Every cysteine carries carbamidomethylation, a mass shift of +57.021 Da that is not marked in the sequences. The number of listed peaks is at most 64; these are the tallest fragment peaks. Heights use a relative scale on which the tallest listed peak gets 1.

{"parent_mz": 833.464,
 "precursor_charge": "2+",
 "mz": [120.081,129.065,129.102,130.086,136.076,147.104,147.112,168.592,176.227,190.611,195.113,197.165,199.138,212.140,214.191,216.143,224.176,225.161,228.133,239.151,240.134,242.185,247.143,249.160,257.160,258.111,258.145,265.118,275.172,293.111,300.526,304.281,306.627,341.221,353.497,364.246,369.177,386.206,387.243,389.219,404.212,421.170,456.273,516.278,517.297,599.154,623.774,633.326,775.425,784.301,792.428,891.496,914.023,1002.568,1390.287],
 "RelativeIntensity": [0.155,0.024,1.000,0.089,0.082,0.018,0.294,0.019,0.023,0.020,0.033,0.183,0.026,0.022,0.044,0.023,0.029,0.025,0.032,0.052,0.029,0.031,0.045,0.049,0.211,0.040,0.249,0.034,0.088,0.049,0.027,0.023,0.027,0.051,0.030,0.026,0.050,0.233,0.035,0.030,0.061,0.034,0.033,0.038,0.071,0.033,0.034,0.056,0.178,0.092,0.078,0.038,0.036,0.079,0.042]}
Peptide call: KLYEQLVQFIEQK
Conf.: secure
Alternatives: none
Mods: none
Molecular formula: C78H124N18O22
Monoisotopic mass: 1664.9138 Da
Bond coverage: 8 of 12
Order not fixed by the main ion series: K1-L2, Y3-L6
Fragment assignments: imm(F) = 120.081 | y1-18 = 129.102 | y1-17 = 130.086 | imm(Y) = 136.076 | y1 = 147.112 | a2 = 214.191 | b2-18 = 224.176 | b2-17 = 225.161 | internal VQ = 228.133 | b2 = 242.185 | y2-18 = 257.160 | internal EQ = 258.111 | y2-17 = 258.145 | internal YE-28 = 265.118 | y2 = 275.172 | internal YE = 293.111 | y3-18 = 386.206 | b3-18 = 387.243 | internal QFI = 389.219 | y3 = 404.212 | internal YEQ = 421.170 | b4-18 = 516.278 | y4 = 517.297 | b6 = 775.425 | y6 = 792.428 | y7 = 891.496 | b8 = 1002.568

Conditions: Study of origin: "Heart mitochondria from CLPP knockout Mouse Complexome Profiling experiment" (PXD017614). The sample was sourced from Mus musculus. Recorded for this sample: material: heart mitochondria; extract: digitonin, BN-PAGE gel slices. The protease here was trypsin. The experiment used Q Exactive as its mass spectrometer. Fragments with a clear isotope pattern were recalculated as singly charged ions.